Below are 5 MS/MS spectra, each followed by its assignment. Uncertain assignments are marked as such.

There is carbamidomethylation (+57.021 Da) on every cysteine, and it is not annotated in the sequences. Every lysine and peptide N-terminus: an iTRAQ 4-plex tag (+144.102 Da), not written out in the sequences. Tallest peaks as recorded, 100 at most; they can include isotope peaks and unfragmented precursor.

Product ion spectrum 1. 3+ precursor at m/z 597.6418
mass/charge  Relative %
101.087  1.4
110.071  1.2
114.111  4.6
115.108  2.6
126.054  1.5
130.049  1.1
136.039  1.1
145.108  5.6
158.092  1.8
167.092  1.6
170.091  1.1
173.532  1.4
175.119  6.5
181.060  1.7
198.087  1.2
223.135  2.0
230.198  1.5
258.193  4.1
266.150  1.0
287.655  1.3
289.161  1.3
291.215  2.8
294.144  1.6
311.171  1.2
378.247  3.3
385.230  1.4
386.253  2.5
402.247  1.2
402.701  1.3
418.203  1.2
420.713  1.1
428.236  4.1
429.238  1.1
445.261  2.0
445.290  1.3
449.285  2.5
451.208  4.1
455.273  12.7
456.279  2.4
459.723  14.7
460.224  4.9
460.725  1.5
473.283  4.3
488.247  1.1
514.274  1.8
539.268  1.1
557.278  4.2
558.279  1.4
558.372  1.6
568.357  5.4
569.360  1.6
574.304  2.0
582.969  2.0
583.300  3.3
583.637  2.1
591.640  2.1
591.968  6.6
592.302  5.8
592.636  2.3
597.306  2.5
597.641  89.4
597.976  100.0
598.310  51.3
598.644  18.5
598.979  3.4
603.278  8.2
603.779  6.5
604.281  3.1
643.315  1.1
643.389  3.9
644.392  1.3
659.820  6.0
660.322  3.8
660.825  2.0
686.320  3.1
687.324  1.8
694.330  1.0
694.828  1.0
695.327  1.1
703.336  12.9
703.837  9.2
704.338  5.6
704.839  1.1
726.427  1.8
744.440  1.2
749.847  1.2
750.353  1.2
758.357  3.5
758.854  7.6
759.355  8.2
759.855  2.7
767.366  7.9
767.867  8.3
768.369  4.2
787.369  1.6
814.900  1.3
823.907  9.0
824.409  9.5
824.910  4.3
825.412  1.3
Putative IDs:
1. LQSIGTENTEENRR	confident
Mods: only the fixed ones
Matched intensity: 81%
Protein match: Fructose-bisphosphate aldolase A (ALDOA, P04075)
Peak annotations:
597.976: prec+++ isotope
597.641: prec+++
598.310: prec+++ 2nd isotope
598.644: prec+++ 3rd isotope
459.723: y7++
455.273: b3-H2O
767.867: y13++ isotope
603.278: y10++
759.355: y13-NH3++ isotope
767.366: y13++
758.854: y13-NH3++
591.968: prec-NH3+++
603.779: y10++ isotope
175.119: y1
659.820: y11++
592.302: prec-NH3+++ isotope
145.108: tag ion
568.357: b4-H2O
460.224: y7++ isotope
114.111: reporter ion
473.283: b3
768.369: y13++ 2nd isotope
557.278: y4-NH3
428.236: y3-NH3
451.208: y7-NH3++
258.193: b1
643.389: b5
660.322: y11++ isotope
758.357: y13-H2O++
604.281: y10++ 2nd isotope
686.320: y5-NH3
759.855: y13-NH3++ 2nd isotope
115.108: reporter ion
386.253: b2
456.279: b3-H2O isotope
592.636: prec-NH3+++ 2nd isotope
591.640: prec-H2O+++
574.304: y4
223.135: y3++
445.261: y3
660.825: y11++ 2nd isotope
687.324: y5-NH3 isotope
158.092: y1-NH3
726.427: b6-H2O
569.360: b4-H2O isotope
787.369: y6-NH3
230.198: a1
460.725: y7++ 2nd isotope
558.279: y4-NH3 isotope
644.392: b5 isotope
445.290: a3
402.701: y6++
287.655: y4++
744.440: b6
695.327: y12-NH3++ isotope
429.238: y3-NH3 isotope
694.828: y12-NH3++
694.330: y12-H2O++

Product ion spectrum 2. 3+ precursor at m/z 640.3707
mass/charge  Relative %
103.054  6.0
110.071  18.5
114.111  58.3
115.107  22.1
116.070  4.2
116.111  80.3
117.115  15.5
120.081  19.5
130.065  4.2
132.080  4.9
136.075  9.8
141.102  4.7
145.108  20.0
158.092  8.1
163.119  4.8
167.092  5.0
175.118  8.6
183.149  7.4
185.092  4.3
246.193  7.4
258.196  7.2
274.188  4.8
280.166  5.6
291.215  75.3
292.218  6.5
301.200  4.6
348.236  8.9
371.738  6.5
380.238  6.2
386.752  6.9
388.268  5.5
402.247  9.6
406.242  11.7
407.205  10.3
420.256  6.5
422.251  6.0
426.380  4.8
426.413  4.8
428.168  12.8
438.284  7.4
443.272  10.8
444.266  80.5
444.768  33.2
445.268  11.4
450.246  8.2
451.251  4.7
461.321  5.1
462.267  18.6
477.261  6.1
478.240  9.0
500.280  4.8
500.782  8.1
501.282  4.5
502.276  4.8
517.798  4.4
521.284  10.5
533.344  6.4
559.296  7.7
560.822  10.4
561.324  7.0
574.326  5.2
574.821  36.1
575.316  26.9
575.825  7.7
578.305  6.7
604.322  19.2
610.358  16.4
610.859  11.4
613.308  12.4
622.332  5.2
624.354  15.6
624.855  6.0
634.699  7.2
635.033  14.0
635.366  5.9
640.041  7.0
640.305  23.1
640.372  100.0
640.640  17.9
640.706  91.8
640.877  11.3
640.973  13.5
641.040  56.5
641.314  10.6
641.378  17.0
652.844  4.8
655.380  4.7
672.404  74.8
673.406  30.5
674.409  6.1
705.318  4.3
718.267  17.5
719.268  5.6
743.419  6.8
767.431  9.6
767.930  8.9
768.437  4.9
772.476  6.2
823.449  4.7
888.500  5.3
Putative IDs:
1. LQGGKDFNVPLSISR	confident
Mods: only the fixed ones
Matched intensity: 59%
Protein match: PDZ and LIM domain protein 7 (PDLIM7, Q9NR12)
Peak annotations:
640.372: prec+++
640.706: prec+++ isotope
444.266: b6++
116.111: reporter ion
672.404: y6
114.111: reporter ion
641.040: prec+++ 2nd isotope
574.821: b8++
444.768: b6++ isotope
673.406: y6 isotope
115.107: reporter ion
145.108: tag ion
120.081: F immonium
462.267: y4
641.378: prec+++ 3rd isotope
624.354: b9++
117.115: reporter ion
635.033: prec-NH3+++ isotope
445.268: b6++ 2nd isotope
443.272: b3
767.431: y13++
767.930: y13++ isotope
175.118: y1
158.092: y1-NH3
634.699: prec-NH3+++
258.196: b1
386.752: b5++
674.409: y6 2nd isotope
624.855: b9++ isotope
635.366: prec-NH3+++ 2nd isotope
768.437: y13++ 2nd isotope
502.276: int. GGKD
655.380: y6-NH3
517.798: b7++

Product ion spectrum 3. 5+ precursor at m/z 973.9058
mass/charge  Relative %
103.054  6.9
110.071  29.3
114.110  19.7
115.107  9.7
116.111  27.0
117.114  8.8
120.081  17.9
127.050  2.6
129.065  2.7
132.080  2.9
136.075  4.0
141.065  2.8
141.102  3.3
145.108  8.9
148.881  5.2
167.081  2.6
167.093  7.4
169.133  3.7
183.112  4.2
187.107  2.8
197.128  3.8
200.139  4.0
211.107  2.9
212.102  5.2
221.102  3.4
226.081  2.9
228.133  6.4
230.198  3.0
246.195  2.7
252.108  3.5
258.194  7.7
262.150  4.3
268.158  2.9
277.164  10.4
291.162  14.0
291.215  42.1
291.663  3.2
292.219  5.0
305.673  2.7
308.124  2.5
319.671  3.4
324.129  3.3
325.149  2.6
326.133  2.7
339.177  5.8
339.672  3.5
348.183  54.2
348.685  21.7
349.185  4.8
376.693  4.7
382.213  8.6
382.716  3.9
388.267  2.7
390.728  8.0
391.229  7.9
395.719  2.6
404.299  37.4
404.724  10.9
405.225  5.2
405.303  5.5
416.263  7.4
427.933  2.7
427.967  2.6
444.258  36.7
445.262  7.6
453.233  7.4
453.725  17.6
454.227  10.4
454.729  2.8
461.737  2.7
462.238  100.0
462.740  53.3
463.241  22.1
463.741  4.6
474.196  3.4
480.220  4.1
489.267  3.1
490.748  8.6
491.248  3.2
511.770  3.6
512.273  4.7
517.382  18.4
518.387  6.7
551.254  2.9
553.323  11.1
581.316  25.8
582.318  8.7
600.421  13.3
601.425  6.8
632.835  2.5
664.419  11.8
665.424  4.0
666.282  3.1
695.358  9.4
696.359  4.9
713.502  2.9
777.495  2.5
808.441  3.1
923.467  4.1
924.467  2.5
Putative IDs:
1. LGEDNINVVEGNEQFISASKSIVHPSYNSNTLNNDIM(+15.99)LIK	possible
Peak annotations:
291.215: y1
404.299: y2
444.258: b3
110.071: H immonium
116.111: reporter ion
114.110: reporter ion
517.382: y3
120.081: F immonium
600.421: y4-CH4SO
664.419: y4
115.107: reporter ion
145.108: tag ion
117.114: reporter ion
258.194: b1
445.262: b3 isotope
416.263: a3
601.425: y4-CH4SO isotope
518.387: y3 isotope
405.303: y2 isotope
292.219: y1 isotope
136.075: Y immonium
665.424: y4 isotope
230.198: a1
713.502: y5-CH4SO

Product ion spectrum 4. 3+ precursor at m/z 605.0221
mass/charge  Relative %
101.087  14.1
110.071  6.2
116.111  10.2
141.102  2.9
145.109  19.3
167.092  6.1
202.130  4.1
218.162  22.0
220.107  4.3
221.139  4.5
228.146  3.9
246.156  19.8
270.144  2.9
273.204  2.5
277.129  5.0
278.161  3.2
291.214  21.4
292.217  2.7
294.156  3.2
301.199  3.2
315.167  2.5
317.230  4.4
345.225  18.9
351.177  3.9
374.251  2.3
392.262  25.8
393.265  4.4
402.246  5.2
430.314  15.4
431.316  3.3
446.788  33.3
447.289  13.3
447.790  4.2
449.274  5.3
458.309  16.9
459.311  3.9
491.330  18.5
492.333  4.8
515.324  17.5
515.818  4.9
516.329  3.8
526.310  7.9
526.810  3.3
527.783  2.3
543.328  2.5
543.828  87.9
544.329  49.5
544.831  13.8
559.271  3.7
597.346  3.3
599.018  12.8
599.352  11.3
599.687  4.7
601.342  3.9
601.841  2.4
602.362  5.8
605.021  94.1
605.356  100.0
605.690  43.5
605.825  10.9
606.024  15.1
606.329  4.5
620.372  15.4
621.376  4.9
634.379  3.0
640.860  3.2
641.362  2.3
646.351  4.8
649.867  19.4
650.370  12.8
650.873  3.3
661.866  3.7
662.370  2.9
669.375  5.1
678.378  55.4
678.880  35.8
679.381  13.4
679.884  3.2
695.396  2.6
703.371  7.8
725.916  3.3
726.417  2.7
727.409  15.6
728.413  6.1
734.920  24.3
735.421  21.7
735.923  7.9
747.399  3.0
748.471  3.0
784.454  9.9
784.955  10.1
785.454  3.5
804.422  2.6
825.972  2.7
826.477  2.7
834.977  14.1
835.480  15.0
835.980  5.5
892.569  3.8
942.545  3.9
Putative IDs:
1. TVIGPDGHKEVTK	confident
Mods: only the fixed ones
Matched intensity: 85%
Protein match: Fibrinogen alpha chain (FGA, P02671)
Peak annotations:
605.356: prec+++ isotope
605.021: prec+++
543.828: y7++
678.378: y10++
544.329: y7++ isotope
605.690: prec+++ 2nd isotope
678.880: y10++ isotope
446.788: y5++
392.262: y2
734.920: y11++
218.162: a1
735.421: y11++ isotope
291.214: y1
246.156: b1
649.867: y9++
145.109: tag ion
345.225: b2
491.330: y3
515.324: b4
458.309: b3
727.409: b6
620.372: y4
430.314: a3
606.024: prec+++ 3rd isotope
544.831: y7++ 2nd isotope
679.381: y10++ 2nd isotope
447.289: y5++ isotope
599.018: prec-H2O+++
650.370: y9++ isotope
599.352: prec-H2O+++ isotope
116.111: reporter ion
784.955: y12++ isotope
784.454: y12++
735.923: y11++ 2nd isotope
110.071: H immonium
728.413: b6 isotope
602.362: y4-H2O
402.246: int. KE
669.375: y10-H2O++
621.376: y4 isotope
492.333: y3 isotope
599.687: prec-H2O+++ 2nd isotope
317.230: a2
393.265: y2 isotope
447.790: y5++ 2nd isotope
459.311: b3 isotope
601.342: y8++
516.329: b4 isotope
892.569: y5
661.866: b10++
785.454: y12++ 2nd isotope
650.873: y9++ 2nd isotope
597.346: b9++
725.916: y11-H2O++
431.316: a3 isotope
640.860: y9-H2O++
679.884: y10++ 3rd isotope
662.370: b10++ isotope
292.217: y1 isotope
726.417: y11-H2O++ isotope
273.204: y1-H2O
601.841: y8++ isotope
374.251: y2-H2O
641.362: y9-H2O++ isotope

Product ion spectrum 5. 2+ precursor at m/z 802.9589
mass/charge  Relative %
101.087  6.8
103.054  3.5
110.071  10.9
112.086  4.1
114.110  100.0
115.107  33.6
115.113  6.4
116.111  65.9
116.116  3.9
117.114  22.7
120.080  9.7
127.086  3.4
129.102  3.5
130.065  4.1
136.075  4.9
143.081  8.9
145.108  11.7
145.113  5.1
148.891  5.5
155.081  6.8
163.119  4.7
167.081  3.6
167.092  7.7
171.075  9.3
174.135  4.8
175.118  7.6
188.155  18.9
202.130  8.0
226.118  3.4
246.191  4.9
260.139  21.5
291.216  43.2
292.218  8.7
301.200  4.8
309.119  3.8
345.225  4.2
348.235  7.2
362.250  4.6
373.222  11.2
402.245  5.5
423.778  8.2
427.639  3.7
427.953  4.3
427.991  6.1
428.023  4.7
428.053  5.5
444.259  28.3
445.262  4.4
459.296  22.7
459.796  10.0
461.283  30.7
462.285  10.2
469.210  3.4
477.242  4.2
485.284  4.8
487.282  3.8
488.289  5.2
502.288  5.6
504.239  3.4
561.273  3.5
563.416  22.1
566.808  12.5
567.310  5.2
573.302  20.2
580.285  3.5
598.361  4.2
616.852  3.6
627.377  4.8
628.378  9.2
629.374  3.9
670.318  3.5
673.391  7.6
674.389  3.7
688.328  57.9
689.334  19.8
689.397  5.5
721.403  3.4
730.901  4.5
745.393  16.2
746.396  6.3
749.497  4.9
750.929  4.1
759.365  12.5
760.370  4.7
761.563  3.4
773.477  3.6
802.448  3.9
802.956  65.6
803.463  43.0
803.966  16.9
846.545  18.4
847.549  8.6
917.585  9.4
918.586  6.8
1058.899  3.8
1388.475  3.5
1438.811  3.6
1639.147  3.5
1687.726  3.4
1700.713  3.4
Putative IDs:
1. DLAEDAPWKK	probable
Mods: only the fixed ones
Matched intensity: 64%
Peak annotations:
114.110: reporter ion
116.111: reporter ion
802.956: prec++
688.328: b5
291.216: y1
803.463: prec++ isotope
115.107: reporter ion
444.259: b3
459.296: y5++
117.114: reporter ion
563.416: y2
260.139: b1
573.302: b4
689.334: b5 isotope
846.545: y4
803.966: prec++ 2nd isotope
759.365: b6
373.222: b2
459.796: y5++ isotope
917.585: y5
292.218: y1 isotope
847.549: y4 isotope
673.391: y9++
918.586: y5 isotope
115.113: reporter ion
749.497: y3
627.377: int. APWK
760.370: b6 isotope
445.262: b3 isotope
345.225: a2
116.116: reporter ion
616.852: y8++
670.318: b5-H2O

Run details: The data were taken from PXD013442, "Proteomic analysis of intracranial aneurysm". The sample was taken from Homo sapiens. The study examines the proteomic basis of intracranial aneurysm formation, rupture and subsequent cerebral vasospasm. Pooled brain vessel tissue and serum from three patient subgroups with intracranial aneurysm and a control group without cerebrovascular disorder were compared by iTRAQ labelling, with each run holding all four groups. The digestion used trypsin. The spectra come from LTQ Orbitrap, and fragmentation was by HCD.